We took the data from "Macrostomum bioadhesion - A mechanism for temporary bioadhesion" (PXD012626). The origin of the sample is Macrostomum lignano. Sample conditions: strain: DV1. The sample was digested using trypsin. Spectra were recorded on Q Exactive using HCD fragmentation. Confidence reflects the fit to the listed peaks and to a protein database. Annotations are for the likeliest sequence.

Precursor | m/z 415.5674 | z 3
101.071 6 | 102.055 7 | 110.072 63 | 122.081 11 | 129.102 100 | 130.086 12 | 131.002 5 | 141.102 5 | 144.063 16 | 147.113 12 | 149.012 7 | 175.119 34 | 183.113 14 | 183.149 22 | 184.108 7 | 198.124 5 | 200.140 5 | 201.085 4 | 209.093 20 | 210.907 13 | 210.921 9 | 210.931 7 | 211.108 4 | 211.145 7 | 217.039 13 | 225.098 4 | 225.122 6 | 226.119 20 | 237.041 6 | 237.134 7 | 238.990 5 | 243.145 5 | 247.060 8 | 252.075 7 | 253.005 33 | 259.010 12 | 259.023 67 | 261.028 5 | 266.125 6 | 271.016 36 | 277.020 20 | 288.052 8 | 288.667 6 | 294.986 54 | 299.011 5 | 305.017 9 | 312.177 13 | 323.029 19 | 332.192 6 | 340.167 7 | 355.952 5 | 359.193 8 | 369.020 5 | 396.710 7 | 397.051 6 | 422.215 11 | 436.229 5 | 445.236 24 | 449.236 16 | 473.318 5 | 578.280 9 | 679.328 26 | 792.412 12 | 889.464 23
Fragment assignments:
m/z 175.119: y1
m/z 312.177: y2
m/z 449.236: y3
m/z 225.122: y3++
m/z 578.280: y4
m/z 679.328: y5
m/z 340.167: y5++
m/z 792.412: y6
m/z 396.710: y6++
m/z 889.464: y7
m/z 445.236: y7++
m/z 436.229: y7-H2O++
m/z 211.108: b2-NH3
m/z 200.140: a2
m/z 102.055: Imm-E
m/z 110.072: Imm-H
Candidate: LNKPLTEHHR (confidence 99%)
PTMs: none; Calculated mass: 1243.6786 Da; Intensity explained: 28%; Bonds covered: 7 of 9; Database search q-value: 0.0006; Observed mass: 1243.680 Da; Residues whose order the peaks leave open: L1-K3